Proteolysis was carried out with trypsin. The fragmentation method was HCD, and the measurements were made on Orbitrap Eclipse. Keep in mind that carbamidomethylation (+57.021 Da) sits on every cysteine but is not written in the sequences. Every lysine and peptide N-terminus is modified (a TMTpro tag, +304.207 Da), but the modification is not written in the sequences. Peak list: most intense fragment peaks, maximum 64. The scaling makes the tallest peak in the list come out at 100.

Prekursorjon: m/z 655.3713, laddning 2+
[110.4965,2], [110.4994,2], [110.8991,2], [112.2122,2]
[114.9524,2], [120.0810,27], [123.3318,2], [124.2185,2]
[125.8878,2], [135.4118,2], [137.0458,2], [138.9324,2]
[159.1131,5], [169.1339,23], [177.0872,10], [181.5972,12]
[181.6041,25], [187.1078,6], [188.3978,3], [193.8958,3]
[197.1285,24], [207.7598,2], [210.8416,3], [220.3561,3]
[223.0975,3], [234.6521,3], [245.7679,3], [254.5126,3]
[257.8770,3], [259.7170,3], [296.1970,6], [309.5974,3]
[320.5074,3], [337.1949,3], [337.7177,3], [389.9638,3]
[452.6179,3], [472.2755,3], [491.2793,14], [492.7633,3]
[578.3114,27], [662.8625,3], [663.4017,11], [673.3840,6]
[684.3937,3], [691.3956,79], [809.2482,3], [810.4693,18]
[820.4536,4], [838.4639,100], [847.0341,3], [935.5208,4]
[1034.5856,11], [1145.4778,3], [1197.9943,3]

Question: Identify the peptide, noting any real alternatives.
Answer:
* ADSLFPVVSA | near certain

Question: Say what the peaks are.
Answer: 120.08 [imm F], 159.11 [internal VS-CO], 169.13 [internal PV-CO], 177.09 [y2], 187.11 [internal VS], 197.13 [internal PV], 296.20 [internal PVV], 472.28 [y5], 491.28 [b2], 578.31 [b3], 663.40 [a4], 673.38 [b4-H2O], 691.40 [b4], 810.47 [a5], 820.45 [b5-H2O], 838.46 [b5], 935.52 [b6], 1034.59 [b7]

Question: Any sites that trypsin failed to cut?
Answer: Zero missed sites.

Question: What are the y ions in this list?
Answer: y2 and y5.

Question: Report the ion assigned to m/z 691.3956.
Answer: m/z 691.3956 represents b4, namely the first 4 residues (ADSL), charge 1+.